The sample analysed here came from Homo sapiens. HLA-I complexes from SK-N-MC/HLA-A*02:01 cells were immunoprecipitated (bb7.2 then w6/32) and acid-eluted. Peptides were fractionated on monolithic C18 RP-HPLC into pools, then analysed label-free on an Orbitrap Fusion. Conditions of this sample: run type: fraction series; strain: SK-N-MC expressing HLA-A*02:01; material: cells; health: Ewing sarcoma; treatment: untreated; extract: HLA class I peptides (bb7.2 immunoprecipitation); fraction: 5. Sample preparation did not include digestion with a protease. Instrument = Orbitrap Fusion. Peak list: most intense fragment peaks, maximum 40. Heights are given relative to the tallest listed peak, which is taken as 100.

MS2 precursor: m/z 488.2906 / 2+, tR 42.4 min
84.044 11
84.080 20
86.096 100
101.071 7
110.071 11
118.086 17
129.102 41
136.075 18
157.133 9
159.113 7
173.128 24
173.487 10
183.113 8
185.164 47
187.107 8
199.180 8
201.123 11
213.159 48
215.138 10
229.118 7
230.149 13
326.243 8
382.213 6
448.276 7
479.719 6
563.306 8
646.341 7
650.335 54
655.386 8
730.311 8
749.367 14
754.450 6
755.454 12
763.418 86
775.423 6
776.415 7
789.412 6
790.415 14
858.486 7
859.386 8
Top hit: LVLSSEKTV [98%]
Mods: none
Elemental formula: C43H78N10O15
Theoretical neutral mass: 974.5648 Da
Explained intensity: 61%
Bonds covered: 4 of 8
Protein: Complement C3 (C3, P01024)
Measured neutral mass: 974.567 Da
Order not shown by the fragments: L1-V2, S5-T8
Peak identities:
| m/z | ion |
|---|---|
| 84.044 | immonium E-H2O |
| 84.080 | immonium K-NH3 |
| 86.096 | immonium L/I |
| 118.086 | y1 |
| 185.164 | a2 |
| 201.123 | y2-H2O |
| 213.159 | b2 |
| 230.149 | KT internal |
| 326.243 | b3 |
| 382.213 | y7^2 |
| 563.306 | y5 |
| 650.335 | y6 |
| 763.418 | y7 |
| 858.486 | b8 |